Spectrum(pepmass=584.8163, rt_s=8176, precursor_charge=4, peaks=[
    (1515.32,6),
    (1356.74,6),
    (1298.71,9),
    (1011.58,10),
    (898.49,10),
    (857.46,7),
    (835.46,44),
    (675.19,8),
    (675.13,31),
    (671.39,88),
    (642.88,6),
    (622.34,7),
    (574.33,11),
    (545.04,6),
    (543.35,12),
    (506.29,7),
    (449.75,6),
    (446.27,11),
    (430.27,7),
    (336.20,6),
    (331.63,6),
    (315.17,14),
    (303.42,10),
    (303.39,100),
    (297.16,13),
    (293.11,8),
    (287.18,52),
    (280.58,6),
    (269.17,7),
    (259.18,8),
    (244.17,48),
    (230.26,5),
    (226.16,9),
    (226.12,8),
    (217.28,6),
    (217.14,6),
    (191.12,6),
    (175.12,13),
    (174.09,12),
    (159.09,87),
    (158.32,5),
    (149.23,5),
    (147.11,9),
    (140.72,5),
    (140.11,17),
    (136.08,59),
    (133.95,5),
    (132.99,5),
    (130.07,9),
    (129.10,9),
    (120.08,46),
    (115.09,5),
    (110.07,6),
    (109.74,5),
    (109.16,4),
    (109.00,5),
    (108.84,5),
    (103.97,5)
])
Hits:
- SRHLQYLLAFSYWPQIASR | 90%
Error: +5.8 ppm
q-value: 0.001
Measured neutral mass: 2335.236 Da
Order taken from the database: S1-Q5, Y6-L7, A9-Y12, I16-S18
Peak labels: y1+ = 175.12; y4+ = 446.27; y5+ = 574.33; y6+ = 671.39; y6++ = 336.20; y7+ = 857.46; b5+ = 622.34; b7+ = 898.49; b7++ = 449.75; b8+ = 1011.58; b8++ = 506.29; b11-H2O+ = 1298.71; int. PQ = 226.12; imm(H) = 110.07; imm(F) = 120.08; imm(Y) = 136.08; imm(W) = 159.09

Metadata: The sample analysed here came from Drosophila melanogaster. Digestion: trypsin. Fragment ions were generated by HCD.